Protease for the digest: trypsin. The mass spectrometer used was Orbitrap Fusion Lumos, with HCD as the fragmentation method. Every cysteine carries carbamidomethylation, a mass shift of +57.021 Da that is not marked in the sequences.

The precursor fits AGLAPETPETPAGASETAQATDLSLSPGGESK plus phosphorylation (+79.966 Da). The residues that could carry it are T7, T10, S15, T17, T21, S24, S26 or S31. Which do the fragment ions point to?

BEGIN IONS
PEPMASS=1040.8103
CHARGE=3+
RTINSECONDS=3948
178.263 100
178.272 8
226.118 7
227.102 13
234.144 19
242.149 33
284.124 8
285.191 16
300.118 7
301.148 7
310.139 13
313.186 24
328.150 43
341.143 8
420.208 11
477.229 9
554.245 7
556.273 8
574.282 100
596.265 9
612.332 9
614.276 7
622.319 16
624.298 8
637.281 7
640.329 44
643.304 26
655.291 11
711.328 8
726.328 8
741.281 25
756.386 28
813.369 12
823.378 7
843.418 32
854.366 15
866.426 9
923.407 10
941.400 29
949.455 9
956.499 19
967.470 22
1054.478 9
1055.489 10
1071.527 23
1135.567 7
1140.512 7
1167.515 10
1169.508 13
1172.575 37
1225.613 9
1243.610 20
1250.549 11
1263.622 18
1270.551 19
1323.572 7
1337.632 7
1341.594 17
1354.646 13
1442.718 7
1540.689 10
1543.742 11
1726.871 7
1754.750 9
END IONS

What is seen for y7 at 741.281 and y8 at 854.366 fits S26 and does not fit S24. S26 accounts for y7 at 741.281, y8 at 854.366 and y9 at 941.400, which T21 cannot do. The signal assigned to y2 at 234.144, y4 at 420.208 and y6 at 574.282 is compatible with S26 and not with S31. It is on S26, making the peptide AGLAPETPETPAGASETAQATDLSLS[Phospho]PGGESK.

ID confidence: confident, 99%
Marked peaks:
int(PAG) 226.118
int(PE) 227.102
y2 234.144
b3 242.149
a4 285.191
int(TAQ) 301.148
int(PET-H2O) 310.139
b4 313.186
int(PET) 328.150
int(PGGE) 341.143
y4 420.208
y5 477.229
int(PETPE) 554.245
y6-H2O 556.273
y6 574.282
a7 612.332
b7-H2O 622.319
b7 640.329
y7-H3PO4 643.304
int(PETPET) 655.291
y14-H2O^2 726.328
y7 741.281
y8-H3PO4 756.386
y9-H3PO4 843.418
y8 854.366
b9 866.426
y9 941.400
b10-H2O 949.455
y10-H3PO4 956.499
b10 967.470
y10 1054.478
y10 13C 1055.489
y11-H3PO4 1071.527
b12 1135.567
y11 1169.508
y12-H3PO4 1172.575
y13-H3PO4 1243.610
b14 1263.622
y12 1270.551
y13-H2O 1323.572
y13 1341.594
y15-H3PO4 1442.718
y15 1540.689
y16-H3PO4 1543.742